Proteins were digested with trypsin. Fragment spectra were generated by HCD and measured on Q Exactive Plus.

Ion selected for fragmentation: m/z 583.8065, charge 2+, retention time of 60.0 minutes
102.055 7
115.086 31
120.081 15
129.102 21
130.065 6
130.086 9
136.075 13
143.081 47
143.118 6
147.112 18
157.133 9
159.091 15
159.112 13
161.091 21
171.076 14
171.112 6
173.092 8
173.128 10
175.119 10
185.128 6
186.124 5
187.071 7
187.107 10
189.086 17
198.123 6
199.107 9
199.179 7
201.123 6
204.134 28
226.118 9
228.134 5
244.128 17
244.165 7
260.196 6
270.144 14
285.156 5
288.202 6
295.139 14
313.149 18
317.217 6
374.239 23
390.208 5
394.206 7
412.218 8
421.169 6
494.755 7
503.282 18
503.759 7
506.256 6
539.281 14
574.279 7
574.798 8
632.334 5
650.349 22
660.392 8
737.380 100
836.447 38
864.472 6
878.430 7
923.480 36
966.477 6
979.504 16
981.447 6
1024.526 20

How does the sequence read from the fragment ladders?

For precursor m/z 583.8065 and charge 2+: neutral mass 1165.598 Da.

y series, C-terminal end first, starting from the mass of water plus a proton (19.018):
y1 147.112: +128.094 = K
y2 204.134: +57.022 = G
y3 317.217: +113.083 = L/I
y4 374.239: +57.022 = G
y5 503.282: +129.043 = E
y6 650.349: +147.067 = F
y7 737.380: +87.031 = S
y8 836.447: +99.067 = V
y9 923.480: +87.033 = S
y10 1024.526: +101.046 = T
Last y -> MH+ (whole peptide): 142.08 = a mass that would fit A + A

b ladder from the N-terminus, baseline proton = 1.007:
b2 143.081: +142.074 = a mass that would fit A + A
b3 244.128: +101.047 = T

So far the sequence reads (142.074 Da)TSVSFEGLGK, with masses in place of the unread parts. L stands for leucine or isoleucine, which have the same mass.

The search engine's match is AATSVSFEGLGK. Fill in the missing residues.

142.074: AA, 142.074 by calculation
Calculated mass 1165.598 Da; observed 1165.598 Da.

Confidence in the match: 99%
Assigned peaks: 102.055 -> Imm-E | 115.086 -> a2 | 120.081 -> Imm-F | 129.102 -> y1-H2O | 130.086 -> y1-NH3 | 143.081 -> b2 | 143.118 -> GL-CO internal | 147.112 -> y1 | 161.091 -> TS-CO internal | 171.076 -> TS-H2O internal | 171.112 -> GL internal | 173.092 -> AT internal | 186.124 -> y2-H2O | 187.071 -> EG internal | 187.107 -> y2-NH3 | 189.086 -> TS internal | 204.134 -> y2 | 226.118 -> b3-H2O | 228.134 -> GLG internal | 244.128 -> b3 | 313.149 -> b4-H2O | 317.217 -> y3 | 374.239 -> y4 | 412.218 -> b5-H2O | 421.169 -> SFEG internal | 503.282 -> y5 | 503.759 -> y10-H2O^2 | 539.281 -> y11-H2O^2 | 574.798 -> parent-H2O^2 | 632.334 -> y6-H2O | 650.349 -> y6 | 737.380 -> y7 | 836.447 -> y8 | 923.480 -> y9 | 1024.526 -> y10